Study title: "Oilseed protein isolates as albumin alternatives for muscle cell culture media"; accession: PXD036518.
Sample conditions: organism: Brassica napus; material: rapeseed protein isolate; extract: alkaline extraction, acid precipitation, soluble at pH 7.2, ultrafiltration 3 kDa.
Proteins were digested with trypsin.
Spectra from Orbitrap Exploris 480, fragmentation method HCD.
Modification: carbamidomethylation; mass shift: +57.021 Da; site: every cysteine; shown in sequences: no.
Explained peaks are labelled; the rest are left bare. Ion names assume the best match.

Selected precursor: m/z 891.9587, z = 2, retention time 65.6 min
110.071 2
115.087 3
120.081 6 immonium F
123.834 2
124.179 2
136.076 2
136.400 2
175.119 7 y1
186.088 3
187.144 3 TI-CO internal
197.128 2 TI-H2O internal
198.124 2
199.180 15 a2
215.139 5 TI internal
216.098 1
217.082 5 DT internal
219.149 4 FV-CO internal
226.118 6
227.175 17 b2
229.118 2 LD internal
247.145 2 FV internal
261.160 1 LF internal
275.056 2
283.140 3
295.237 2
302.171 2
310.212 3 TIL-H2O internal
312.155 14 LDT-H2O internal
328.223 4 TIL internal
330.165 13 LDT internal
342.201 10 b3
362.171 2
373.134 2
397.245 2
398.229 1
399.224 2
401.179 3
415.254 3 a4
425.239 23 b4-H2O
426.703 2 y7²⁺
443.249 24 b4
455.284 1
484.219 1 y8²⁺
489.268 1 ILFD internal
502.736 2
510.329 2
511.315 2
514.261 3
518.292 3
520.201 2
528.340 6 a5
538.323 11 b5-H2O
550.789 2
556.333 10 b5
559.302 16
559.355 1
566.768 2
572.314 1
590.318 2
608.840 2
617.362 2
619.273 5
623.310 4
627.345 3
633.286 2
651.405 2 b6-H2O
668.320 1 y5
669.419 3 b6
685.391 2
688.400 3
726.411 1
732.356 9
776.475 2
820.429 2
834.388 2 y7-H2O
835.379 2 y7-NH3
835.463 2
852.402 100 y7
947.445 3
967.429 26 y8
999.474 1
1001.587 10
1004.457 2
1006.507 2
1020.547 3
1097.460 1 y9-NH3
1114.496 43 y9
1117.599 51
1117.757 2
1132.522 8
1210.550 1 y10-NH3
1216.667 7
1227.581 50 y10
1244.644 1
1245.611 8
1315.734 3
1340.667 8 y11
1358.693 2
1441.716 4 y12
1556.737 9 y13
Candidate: ILDTILFDPSSCFVR (secure)
Mods: only the fixed ones; Formula: C81H127N19O24S; Theoretical neutral mass: 1781.9022 Da; Explained intensity: 67%; Cleavages seen: 9 of 14; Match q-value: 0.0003; Order taken from the database: P9-S10, S11-V14